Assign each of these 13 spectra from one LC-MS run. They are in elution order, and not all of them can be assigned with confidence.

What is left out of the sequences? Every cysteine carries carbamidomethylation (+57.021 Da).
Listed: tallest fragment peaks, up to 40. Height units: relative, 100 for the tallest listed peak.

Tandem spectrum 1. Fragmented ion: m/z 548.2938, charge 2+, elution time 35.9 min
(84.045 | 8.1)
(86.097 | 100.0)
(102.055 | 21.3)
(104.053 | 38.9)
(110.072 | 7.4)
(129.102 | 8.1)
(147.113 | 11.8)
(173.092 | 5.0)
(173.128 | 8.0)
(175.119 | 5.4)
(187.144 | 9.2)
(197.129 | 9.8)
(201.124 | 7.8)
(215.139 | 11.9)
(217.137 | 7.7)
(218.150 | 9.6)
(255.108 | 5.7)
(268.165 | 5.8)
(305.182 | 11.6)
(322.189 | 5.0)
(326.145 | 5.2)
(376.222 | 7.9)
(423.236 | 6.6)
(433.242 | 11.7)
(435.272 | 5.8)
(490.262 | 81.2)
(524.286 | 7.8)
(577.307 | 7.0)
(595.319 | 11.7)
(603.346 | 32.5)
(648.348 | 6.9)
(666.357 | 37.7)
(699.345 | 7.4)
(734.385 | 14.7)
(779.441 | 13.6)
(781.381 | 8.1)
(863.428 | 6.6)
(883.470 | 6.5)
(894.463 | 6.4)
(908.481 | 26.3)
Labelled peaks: 86.097 = immonium L/I; 104.053 = immonium M; 734.385 = y7; 215.139 = b2; 147.113 = y1; 305.182 = y3; 197.129 = b2-H2O; 218.150 = y2; 187.144 = a2; 129.102 = y1-H2O; 201.124 = y2-NH3
Best candidate: TIFNMALSAK
Certainty: low
Alternatives: VTLNEYLSR as its M+1 isotope (very low)
Observed mass: 1094.573 Da

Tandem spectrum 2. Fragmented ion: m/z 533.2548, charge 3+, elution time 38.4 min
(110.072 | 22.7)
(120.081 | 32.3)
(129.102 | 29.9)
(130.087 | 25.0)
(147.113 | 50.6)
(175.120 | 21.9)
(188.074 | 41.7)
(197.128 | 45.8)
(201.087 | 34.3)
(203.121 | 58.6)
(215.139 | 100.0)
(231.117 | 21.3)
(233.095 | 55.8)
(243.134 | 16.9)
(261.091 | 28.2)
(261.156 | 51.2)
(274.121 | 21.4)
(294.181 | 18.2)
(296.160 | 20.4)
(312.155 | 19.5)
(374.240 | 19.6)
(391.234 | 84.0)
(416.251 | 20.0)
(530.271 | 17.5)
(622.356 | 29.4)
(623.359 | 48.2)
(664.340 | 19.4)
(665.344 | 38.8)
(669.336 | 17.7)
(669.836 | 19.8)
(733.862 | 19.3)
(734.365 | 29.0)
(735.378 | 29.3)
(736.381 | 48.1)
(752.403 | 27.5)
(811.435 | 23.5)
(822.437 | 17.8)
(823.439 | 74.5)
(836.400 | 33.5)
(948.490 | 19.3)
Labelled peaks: 391.234 = y3; 233.095 = a2; 147.113 = y1; 120.081 = immonium F; 129.102 = y1-H2O; 734.365 = y12 2+ M+1; 261.091 = b2; 130.087 = y1-NH3; 811.435 = y7; 110.072 = immonium H; 669.836 = y11 2+ M+1; 733.862 = y12 2+; 948.490 = y8; 294.181 = y2; 669.336 = y11 2+; 530.271 = y9-NH3 2+
Best candidate: MENFQHSYGLPFK
Certainty: high
Mass error: +1.9 ppm
Observed mass: 1596.743 Da

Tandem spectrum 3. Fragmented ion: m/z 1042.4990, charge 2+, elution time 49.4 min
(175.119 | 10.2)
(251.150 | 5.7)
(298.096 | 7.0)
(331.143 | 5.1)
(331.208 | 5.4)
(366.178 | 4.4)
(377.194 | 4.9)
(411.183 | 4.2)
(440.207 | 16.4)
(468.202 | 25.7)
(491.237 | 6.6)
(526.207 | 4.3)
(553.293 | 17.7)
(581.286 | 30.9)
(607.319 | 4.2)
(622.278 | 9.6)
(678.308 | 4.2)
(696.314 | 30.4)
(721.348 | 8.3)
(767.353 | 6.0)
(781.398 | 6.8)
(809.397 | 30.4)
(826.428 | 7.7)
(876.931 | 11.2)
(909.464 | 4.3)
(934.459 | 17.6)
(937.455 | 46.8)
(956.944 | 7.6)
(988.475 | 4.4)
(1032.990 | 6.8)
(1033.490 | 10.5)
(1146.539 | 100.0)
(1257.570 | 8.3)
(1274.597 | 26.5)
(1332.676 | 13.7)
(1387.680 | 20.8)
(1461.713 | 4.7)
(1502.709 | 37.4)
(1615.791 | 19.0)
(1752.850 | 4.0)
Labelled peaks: 1146.539 = y10; 937.455 = b8; 1502.709 = y13; 581.286 = b5; 696.314 = b6; 809.397 = b7; 1274.597 = y11; 468.202 = b4; 1387.680 = y12; 1615.791 = y14; 553.293 = a5; 934.459 = y8; 440.207 = a4; 876.931 = y15 2+; 1033.490 = parent-NH3 2+; 175.119 = y1; 622.278 = y5; 721.348 = y6; 1257.570 = y11-NH3; 956.944 = y16 2+; 298.096 = int(CH); 781.398 = a7; 1032.990 = parent-H2O 2+; 491.237 = y4; 251.150 = int(HL); 331.208 = y3; 331.143 = b3; 1461.713 = b13; 366.178 = int(HLD); 909.464 = a8; 526.207 = int(CHLD); 411.183 = int(LCH); 678.308 = b6-H2O; 1752.850 = y15
Best candidate: GLCHLDLQPDNVVMCGVR as its M+1 isotope
Certainty: high
Observed mass: 2082.983 Da (M+1 peak)

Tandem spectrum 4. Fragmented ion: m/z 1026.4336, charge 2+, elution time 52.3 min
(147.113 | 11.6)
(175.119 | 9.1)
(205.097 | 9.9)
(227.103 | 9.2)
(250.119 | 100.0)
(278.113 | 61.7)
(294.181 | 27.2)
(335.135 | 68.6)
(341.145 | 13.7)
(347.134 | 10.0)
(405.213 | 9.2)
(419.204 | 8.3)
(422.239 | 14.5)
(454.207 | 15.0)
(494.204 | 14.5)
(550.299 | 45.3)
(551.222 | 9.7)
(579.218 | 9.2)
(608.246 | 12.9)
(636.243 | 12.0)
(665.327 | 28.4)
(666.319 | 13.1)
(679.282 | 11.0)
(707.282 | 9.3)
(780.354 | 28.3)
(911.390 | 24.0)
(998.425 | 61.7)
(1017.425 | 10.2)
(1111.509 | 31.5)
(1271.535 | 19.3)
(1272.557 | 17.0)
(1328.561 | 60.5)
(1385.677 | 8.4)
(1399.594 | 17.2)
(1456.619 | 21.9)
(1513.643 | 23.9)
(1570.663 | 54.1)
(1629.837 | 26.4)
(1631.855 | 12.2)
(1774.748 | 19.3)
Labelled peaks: nothing assigned
Best candidate: none found
Observed mass: 2050.853 Da

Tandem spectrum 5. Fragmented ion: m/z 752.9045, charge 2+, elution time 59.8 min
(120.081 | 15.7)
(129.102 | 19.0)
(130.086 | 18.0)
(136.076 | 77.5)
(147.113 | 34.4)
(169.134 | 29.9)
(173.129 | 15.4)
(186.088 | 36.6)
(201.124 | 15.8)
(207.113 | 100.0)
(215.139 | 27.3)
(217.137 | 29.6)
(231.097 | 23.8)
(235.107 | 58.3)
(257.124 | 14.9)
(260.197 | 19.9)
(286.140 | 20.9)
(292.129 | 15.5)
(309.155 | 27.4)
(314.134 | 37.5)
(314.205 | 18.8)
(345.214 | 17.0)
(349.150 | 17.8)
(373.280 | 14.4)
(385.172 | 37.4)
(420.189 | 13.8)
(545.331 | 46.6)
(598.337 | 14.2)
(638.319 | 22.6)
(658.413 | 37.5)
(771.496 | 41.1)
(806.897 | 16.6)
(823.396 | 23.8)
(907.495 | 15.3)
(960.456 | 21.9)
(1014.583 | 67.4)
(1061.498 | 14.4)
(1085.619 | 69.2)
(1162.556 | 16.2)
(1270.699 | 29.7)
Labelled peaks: 207.113 = a2; 136.076 = immonium Y; 1085.619 = y10; 1014.583 = y9; 235.107 = b2; 545.331 = y5; 771.496 = y7; 658.413 = y6; 186.088 = int(GQ); 147.113 = y1; 1270.699 = y12; 286.140 = int(LGD); 260.197 = y2; 129.102 = y1-H2O; 130.086 = y1-NH3; 349.150 = int(YGQ); 292.129 = b3; 257.124 = int(GQA); 373.280 = y3; 598.337 = y11-H2O 2+; 420.189 = b4
Best candidate: AYGQAN(deam)QLLGDIIK
Certainty: medium
Alternatives: AYGQANQ(deam)LLGDIIK (very low)
Observed mass: 1503.794 Da

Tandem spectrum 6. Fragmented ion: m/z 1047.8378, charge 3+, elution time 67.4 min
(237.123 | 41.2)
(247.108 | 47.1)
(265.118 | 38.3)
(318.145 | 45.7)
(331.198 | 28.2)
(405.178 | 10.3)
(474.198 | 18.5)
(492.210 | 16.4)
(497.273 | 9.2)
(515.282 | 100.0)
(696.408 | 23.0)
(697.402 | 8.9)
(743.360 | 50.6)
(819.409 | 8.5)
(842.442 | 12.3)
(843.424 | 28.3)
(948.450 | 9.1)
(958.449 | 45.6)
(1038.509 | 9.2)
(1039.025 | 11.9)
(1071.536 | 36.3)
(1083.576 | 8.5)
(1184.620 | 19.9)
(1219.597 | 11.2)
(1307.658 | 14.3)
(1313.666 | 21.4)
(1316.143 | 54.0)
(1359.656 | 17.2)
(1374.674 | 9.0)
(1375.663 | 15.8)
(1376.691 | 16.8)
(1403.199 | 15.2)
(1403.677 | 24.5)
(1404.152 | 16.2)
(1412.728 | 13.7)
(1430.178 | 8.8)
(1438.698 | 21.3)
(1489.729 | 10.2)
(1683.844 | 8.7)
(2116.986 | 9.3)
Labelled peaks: 515.282 = y5; 1316.143 = y24 2+; 247.108 = b2-H2O; 318.145 = b3-H2O; 958.449 = y9; 237.123 = a2; 265.118 = b2; 1071.536 = y10; 843.424 = y8; 331.198 = y3; 1313.666 = y12; 1438.698 = y27 2+; 1184.620 = y11; 1359.656 = y25 2+; 492.210 = b5-H2O; 1412.728 = y13; 405.178 = b4-H2O; 497.273 = y5-H2O; 1430.178 = y27-NH3 2+; 1683.844 = y16
Best candidate: YTASSPDELNLHEGDVVELLDVNDPSPSK as its M+1 isotope
Certainty: fairly high
Observed mass: 3140.492 Da (M+1 peak)

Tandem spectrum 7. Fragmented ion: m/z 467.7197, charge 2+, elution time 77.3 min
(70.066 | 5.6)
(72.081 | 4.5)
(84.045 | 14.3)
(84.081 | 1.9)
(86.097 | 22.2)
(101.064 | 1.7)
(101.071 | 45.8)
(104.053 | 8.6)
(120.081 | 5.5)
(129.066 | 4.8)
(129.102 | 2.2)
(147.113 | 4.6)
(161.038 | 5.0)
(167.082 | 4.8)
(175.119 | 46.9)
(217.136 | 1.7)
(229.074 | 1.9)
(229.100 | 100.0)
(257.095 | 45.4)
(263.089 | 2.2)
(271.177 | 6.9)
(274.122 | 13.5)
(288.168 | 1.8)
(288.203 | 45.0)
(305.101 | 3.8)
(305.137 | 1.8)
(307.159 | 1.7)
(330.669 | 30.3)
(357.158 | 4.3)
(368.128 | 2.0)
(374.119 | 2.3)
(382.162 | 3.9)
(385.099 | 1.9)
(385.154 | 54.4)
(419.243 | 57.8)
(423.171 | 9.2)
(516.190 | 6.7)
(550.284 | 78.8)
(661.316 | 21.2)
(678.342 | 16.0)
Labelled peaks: 550.284 = y4; 419.243 = y3; 385.154 = b3; 175.119 = y1; 288.203 = y2; 86.097 = immonium L/I; 661.316 = y5; 274.122 = b2; 104.053 = immonium M; 271.177 = y2-NH3; 516.190 = b4; 357.158 = a3; 374.119 = int(Q(-nh3)MM); 263.089 = int(MM); 368.128 = b3-NH3
Best candidate: CLQ(-nh3)MMLR
Certainty: low
Observed mass: 933.425 Da

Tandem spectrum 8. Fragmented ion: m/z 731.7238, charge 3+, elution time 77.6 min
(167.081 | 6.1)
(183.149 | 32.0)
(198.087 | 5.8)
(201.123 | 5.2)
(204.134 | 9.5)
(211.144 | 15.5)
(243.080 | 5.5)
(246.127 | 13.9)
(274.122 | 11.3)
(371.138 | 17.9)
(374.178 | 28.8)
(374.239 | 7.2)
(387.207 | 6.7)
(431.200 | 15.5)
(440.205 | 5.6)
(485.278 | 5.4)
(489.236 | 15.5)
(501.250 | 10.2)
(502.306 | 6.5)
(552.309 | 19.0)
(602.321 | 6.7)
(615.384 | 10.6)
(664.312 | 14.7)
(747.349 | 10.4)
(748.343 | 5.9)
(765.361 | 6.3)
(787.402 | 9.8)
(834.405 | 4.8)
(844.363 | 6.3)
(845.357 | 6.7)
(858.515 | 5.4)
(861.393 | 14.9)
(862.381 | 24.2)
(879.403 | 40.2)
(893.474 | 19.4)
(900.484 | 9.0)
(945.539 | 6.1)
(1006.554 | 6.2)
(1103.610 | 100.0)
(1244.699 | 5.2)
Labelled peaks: 1103.610 = y10; 879.403 = b7; 183.149 = int(PL-CO); 862.381 = b7-NH3; 893.474 = y8; 552.309 = y10 2+; 211.144 = int(PL); 489.236 = int(PLYD); 861.393 = b7-H2O; 664.312 = b5; 246.127 = a2; 274.122 = b2; 615.384 = y6; 747.349 = b6-H2O; 501.250 = b4; 204.134 = y2; 374.239 = y4; 602.321 = int(PLYDI); 387.207 = b3; 765.361 = b6; 1006.554 = y9; 485.278 = y5-NH3
Best candidate: CLLNYTNPLPLYDIQGIGK as its M+1 isotope
Certainty: high
Observed mass: 2192.150 Da (M+1 peak)

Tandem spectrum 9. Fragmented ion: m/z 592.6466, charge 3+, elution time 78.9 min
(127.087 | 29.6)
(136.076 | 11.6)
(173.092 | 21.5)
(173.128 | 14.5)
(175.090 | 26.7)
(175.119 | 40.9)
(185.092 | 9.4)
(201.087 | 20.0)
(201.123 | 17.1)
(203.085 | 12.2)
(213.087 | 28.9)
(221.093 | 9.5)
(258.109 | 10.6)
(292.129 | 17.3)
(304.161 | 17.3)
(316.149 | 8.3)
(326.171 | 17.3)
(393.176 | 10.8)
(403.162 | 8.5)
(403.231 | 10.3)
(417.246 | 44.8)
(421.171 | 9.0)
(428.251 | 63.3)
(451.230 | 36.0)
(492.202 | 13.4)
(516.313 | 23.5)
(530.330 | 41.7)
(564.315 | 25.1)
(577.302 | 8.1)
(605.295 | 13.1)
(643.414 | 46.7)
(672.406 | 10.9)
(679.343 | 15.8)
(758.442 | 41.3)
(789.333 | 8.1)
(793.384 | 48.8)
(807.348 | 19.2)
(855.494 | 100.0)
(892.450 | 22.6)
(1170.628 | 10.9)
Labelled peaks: 855.494 = y7; 428.251 = y7 2+; 643.414 = y5; 417.246 = y3; 530.330 = y4; 758.442 = y6; 175.119 = y1; 213.087 = int(PD); 173.092 = a2; 201.087 = b2; 807.348 = b8; 304.161 = y2; 326.171 = int(DLP); 292.129 = int(GYA); 201.123 = int(LS); 173.128 = int(LS-CO); 605.295 = b6; 136.076 = immonium Y; 1170.628 = y10; 393.176 = a4; 258.109 = b3; 221.093 = int(GY); 185.092 = int(PD-CO); 421.171 = b4; 403.162 = b4-H2O; 316.149 = int(LSD); 789.333 = b8-H2O; 577.302 = y10-NH3 2+
Best candidate: AEGYALSDLPDLILER as its M+1 isotope
Certainty: high
Observed mass: 1774.918 Da (M+1 peak)

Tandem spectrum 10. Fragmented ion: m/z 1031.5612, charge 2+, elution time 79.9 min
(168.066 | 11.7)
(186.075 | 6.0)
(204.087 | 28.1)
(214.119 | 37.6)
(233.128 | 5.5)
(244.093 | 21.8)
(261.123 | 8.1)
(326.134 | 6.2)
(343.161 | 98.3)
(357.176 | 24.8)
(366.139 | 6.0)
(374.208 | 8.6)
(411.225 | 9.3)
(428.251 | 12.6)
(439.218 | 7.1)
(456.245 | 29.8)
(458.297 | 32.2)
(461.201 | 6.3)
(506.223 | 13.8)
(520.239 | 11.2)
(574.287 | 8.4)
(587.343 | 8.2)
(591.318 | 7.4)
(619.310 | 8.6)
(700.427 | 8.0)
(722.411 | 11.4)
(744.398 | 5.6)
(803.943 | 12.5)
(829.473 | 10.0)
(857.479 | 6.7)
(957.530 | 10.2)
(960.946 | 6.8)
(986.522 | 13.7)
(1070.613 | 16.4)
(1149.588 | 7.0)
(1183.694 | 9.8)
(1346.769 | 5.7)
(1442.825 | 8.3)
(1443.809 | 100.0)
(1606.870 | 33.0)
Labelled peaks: 1443.809 = y12; 343.161 = b3; 214.119 = b2; 1606.870 = y13; 458.297 = y4; 456.245 = b4; 357.176 = int(NEI); 244.093 = int(NE); 1070.613 = y9; 428.251 = a4; 803.943 = y13 2+; 722.411 = y12 2+; 520.239 = int(NEIY); 957.530 = y8; 829.473 = y7; 1183.694 = y10; 374.208 = int(IYP); 619.310 = b5; 587.343 = y5; 261.123 = int(YP); 700.427 = y6; 591.318 = a5; 439.218 = b4-NH3; 326.134 = b3-NH3; 1346.769 = y11; 744.398 = int(PYLLQE); 233.128 = int(YP-CO)
Best candidate: VNEIYPYLLQELQ(deam)PTLK
Certainty: high
Mass error: +2.2 ppm
Observed mass: 2061.108 Da

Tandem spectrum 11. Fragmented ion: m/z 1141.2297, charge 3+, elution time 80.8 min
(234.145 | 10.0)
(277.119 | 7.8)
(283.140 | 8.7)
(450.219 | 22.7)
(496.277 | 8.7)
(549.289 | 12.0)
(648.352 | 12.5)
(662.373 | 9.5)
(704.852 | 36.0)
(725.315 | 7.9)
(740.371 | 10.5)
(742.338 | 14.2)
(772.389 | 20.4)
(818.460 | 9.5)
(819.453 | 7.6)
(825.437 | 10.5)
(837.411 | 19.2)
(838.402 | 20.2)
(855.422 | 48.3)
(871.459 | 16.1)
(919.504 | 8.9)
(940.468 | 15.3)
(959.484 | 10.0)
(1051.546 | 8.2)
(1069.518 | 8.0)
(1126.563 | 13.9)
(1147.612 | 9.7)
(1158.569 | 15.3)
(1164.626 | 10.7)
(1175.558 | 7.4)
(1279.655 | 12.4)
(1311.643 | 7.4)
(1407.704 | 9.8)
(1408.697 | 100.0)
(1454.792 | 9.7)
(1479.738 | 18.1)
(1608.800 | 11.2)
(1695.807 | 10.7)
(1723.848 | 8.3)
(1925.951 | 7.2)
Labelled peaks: 1408.697 = y13; 855.422 = b7; 704.852 = y13 2+; 450.219 = y4; 838.402 = b7-NH3; 837.411 = b7-H2O; 1479.738 = y14; 940.468 = y8; 742.338 = b6; 1126.563 = y10; 549.289 = y5; 1164.626 = b10; 1695.807 = y16; 825.437 = y7; 740.371 = y14 2+; 234.145 = y2; 662.373 = y6; 496.277 = int(PVIGE); 283.140 = int(PGQ); 1051.546 = b9; 725.315 = b6-NH3; 277.119 = int(EF); 1311.643 = y12
Best candidate: EELQQNIPVIGEFEVSEAPGQSVDYLVTDSK as its M+1 isotope
Certainty: high
Observed mass: 3420.667 Da (M+1 peak)

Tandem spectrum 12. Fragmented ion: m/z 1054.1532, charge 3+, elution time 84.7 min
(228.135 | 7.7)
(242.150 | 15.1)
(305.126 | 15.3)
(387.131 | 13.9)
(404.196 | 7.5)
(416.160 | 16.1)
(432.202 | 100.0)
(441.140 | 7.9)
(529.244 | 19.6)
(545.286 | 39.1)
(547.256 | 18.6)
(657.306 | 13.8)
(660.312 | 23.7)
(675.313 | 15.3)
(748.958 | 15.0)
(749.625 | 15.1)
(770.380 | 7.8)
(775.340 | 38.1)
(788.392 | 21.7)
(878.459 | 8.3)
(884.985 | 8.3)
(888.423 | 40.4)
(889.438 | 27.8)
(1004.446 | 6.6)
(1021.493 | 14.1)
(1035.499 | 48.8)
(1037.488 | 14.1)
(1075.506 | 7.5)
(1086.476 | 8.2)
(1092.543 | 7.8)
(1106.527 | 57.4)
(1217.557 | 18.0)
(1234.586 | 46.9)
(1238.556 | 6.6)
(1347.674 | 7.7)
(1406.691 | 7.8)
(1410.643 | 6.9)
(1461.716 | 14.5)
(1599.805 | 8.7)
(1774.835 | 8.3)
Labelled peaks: 432.202 = y3; 1106.527 = y9; 1035.499 = y8; 1234.586 = y10; 888.423 = y7; 545.286 = y4; 775.340 = y6; 889.438 = b9; 660.312 = y5; 788.392 = b8; 529.244 = b6-H2O; 547.256 = b6; 1217.557 = y10-NH3; 416.160 = b5-H2O; 675.313 = b7; 242.150 = int(LQ); 1461.716 = y12; 657.306 = b7-H2O; 770.380 = b8-H2O; 228.135 = int(NI); 1347.674 = y11; 1075.506 = b11
Best candidate: SGGTMLQITGEYMN(deam)AGSNIQAFLDDLPCR
Certainty: low
Alternatives: SGGTMLQITGEYMNAGSNIQAFLDDLPCR as its M+1 isotope (very low)
Observed mass: 3159.438 Da

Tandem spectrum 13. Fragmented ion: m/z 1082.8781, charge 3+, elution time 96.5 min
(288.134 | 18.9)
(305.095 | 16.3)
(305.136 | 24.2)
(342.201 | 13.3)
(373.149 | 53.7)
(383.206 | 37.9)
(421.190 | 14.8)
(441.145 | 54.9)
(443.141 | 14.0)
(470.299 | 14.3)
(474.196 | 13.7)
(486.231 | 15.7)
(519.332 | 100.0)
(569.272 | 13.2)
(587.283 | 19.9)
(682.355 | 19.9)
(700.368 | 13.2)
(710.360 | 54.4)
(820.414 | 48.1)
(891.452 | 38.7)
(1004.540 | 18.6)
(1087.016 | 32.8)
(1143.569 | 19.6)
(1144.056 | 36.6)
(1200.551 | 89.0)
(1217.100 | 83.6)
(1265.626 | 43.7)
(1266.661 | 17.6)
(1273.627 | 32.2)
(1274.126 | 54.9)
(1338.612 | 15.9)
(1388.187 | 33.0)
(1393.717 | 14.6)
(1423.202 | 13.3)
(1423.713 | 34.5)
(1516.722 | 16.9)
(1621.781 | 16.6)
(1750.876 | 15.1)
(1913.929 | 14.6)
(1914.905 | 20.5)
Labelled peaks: 519.332 = y4; 1217.100 = y20 2+; 1274.126 = y21 2+ M+1; 373.149 = int(WAD); 820.414 = y7; 891.452 = y8; 383.206 = b3-H2O; 1423.713 = y24 2+ M+1; 1087.016 = y18 2+; 1273.627 = y21 2+; 587.283 = b5; 682.355 = b6-H2O; 1143.569 = y19 2+; 288.134 = int(TW); 1004.540 = y9; 1750.876 = y15; 421.190 = int(FLC); 1913.929 = y16; 1393.717 = y12; 474.196 = int(TWAD); 342.201 = int(DLI); 1423.202 = y24 2+; 569.272 = b5-H2O; 700.368 = b6
Best candidate: ITWADLIFLCVYEDLQNFLAGEDPFKK as its M+1 isotope
Certainty: high
Observed mass: 3245.612 Da (M+1 peak)

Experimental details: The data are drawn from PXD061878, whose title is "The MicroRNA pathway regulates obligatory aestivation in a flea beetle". The sample comes from Psylliodes chrysocephalus. Protease used: trypsin. The instrument was Q Exactive, and the fragmentation method was HCD.